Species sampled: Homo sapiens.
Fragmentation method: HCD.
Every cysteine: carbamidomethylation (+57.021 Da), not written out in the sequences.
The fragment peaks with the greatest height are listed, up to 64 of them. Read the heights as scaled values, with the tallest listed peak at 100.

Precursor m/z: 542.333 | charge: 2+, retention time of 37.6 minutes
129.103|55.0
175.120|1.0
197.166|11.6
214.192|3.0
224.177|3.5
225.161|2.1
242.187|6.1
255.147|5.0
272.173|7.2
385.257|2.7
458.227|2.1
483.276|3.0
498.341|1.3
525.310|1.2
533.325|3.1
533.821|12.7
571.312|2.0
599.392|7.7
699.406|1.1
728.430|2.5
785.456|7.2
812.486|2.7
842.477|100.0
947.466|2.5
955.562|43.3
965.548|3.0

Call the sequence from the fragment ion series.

Precursor at m/z 542.333 and 2+, hence neutral mass 1082.651 Da.

y series, read from the C-terminus, beginning at water plus a proton (19.018):
y1 175.120: +156.102 = R
y2 272.173: +97.053 = P
y3 385.257: +113.084 = L/I
y4 498.341: +113.084 = L/I
y5 599.392: +101.051 = T
y6 728.430: +129.038 = E
y7 785.456: +57.026 = G
y8 842.477: +57.021 = G
y9 955.562: +113.085 = L/I
What remains between the final y ion and the whole peptide (MH+)? 128.10 = K

The b ladder begins at 1.007 (a proton) and is read from the N-terminus:
b2 242.187: +241.180 = a gap, perhaps K + L/I
b(n) 699.406: +457.219 = a gap that this step does not resolve
b(n) 812.486: +113.080 = L/I
What is left from the last b ion to MH+ less water: 253.16 = a gap, perhaps P + R

With a calculated mass of 1082.645 Da, KIGGETLLPR is the matched peptide. Telling L from I takes more than these masses.

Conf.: confident
Fragment assignments: 175.12 y1+ | 272.17 y2+ | 385.26 y3+ | 498.34 y4+ | 599.39 y5+ | 728.43 y6+ | 785.46 y7+ | 842.48 y8+ | 955.56 y9+ | 242.19 b2+ | 699.41 b7+ | 812.49 b8+ | 255.15 y2-NH3+ | 224.18 b2-H2O+ | 225.16 b2-NH3+ | 214.19 a2+ | 533.33 precursor-H2O++ | 533.82 precursor-NH3++